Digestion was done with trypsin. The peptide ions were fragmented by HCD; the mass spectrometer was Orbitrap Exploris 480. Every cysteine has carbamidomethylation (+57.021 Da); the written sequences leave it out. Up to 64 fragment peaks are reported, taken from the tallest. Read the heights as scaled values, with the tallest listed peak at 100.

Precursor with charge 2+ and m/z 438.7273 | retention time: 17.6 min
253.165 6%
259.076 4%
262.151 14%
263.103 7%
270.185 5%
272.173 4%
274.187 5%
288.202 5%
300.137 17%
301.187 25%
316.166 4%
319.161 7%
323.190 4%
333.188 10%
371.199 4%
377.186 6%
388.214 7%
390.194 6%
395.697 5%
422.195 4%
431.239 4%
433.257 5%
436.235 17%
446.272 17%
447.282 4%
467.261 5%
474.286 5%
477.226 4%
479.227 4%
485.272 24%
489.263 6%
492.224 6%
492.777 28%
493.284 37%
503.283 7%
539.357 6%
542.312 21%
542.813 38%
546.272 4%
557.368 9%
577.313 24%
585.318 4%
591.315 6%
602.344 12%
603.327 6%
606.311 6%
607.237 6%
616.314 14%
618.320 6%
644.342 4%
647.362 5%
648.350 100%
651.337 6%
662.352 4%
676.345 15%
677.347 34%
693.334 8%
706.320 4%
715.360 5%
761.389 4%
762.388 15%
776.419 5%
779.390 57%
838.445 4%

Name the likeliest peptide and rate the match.
PMAMLASR 0.90

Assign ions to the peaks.
y2 (262.15), b3 (300.14), int. AML (316.17), y3 (333.19), y4 (446.27), y5 (577.31), y6 (648.35), y7 (779.39)

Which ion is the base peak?
That's y6 at m/z 648.350, in other words the last 6 residues (AMLASR), charge 1+.

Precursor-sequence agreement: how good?
Theoretical m/z = 438.7251, thus error = +4.9 ppm.

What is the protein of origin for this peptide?
Iron-containing redox enzyme family protein (MXAN_5957, Q1CZS9), residues 61 to 68.